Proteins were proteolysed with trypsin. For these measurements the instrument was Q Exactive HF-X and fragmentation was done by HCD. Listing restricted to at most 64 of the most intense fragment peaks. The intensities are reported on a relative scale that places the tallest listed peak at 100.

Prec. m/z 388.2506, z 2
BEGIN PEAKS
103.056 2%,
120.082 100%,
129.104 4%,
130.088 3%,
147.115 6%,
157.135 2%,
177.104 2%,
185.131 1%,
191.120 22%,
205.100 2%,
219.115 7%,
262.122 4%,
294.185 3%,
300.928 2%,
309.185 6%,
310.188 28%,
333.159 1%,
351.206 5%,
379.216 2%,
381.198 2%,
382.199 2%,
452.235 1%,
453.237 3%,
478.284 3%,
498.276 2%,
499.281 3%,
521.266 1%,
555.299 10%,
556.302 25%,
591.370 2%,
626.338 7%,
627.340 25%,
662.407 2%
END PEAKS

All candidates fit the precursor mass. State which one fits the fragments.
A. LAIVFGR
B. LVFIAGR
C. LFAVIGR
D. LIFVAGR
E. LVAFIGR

Answer: A, LAIVFGR.

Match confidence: 99%
Interpreted peaks: 120.082 immonium F | 157.135 a2 | 185.131 b2 | 379.216 y3 | 478.284 y4 | 591.370 y5 | 662.407 y6
Probably co-isolated: FAGFGFK (2+, m/z 387.21): 147.115 y1 | 219.115 b2 | 294.185 y2 | 351.206 y3 | 498.276 y4 | 555.299 y5 | 626.338 y6